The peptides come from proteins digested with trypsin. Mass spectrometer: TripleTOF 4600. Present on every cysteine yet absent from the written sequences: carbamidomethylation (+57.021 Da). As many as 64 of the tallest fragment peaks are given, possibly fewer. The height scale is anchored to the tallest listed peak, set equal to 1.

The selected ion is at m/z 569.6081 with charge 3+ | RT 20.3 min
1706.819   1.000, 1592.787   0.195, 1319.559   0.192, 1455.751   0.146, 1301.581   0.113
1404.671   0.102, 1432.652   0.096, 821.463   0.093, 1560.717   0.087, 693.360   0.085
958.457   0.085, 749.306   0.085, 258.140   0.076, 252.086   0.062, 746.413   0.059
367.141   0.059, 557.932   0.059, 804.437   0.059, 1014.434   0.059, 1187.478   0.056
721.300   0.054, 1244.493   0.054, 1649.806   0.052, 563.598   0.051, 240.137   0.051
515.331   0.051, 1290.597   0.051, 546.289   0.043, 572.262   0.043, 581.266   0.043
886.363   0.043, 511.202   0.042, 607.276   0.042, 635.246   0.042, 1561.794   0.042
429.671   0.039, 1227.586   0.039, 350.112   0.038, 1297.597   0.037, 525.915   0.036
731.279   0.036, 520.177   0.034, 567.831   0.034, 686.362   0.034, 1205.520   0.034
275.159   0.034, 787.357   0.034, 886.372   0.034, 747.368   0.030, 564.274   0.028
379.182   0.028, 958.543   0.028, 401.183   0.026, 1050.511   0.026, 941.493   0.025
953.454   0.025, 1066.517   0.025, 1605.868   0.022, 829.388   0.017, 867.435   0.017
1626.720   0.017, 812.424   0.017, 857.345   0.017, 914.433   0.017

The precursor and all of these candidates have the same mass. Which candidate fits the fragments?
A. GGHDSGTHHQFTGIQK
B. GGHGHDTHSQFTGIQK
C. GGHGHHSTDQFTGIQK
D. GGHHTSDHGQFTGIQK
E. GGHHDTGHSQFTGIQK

A

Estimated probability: 0.99
Annotation:
- 821.46: y7
- 1592.79: y14
- 1649.81: y15
- 367.14: b4
- 511.20: b6
- 749.31: b8
- 886.36: b9
- 1014.43: b10
- 1319.56: b13
- 1432.65: b14
- 1560.72: b15
- 804.44: y7-NH3
- 941.49: y8-NH3
- 1301.58: b13-H2O
- 1706.82: precursor